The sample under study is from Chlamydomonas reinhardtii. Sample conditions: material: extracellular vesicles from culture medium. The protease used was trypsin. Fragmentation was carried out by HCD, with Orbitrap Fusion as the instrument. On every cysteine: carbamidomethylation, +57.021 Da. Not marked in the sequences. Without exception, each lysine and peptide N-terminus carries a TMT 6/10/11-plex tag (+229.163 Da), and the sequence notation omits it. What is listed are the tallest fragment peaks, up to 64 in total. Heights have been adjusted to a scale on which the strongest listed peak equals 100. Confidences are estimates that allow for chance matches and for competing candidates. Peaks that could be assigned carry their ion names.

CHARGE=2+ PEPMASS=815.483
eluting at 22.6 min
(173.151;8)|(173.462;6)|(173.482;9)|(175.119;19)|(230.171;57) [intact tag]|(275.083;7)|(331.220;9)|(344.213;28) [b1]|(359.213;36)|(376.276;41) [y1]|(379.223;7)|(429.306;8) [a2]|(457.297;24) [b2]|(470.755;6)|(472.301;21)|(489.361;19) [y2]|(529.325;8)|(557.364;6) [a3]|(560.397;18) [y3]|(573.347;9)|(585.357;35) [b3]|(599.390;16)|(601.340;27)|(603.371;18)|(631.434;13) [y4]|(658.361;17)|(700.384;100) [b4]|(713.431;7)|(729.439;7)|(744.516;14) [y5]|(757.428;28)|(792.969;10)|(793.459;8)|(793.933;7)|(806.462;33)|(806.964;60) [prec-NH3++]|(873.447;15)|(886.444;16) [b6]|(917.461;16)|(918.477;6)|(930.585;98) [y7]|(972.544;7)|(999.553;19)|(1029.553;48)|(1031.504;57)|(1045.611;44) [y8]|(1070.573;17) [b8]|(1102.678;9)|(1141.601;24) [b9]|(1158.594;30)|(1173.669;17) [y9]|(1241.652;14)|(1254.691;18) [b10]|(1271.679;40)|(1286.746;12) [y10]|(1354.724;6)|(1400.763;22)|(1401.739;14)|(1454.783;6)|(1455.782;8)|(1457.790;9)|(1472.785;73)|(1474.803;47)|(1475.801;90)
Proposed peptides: {"NLQN[+0.9840]GELAAIK": 0.99}
PTMs: deamidation on N4; Molecular formula: C66[13C]8H126N16[15N]2O22; Calculated mass: 1628.9503 Da; Bonds covered: 9 of 10; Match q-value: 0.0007; Taxon: Chlamydomonas reinhardtii; Neutral mass: 1628.951 Da; Residues the ladder does not order: G5-E6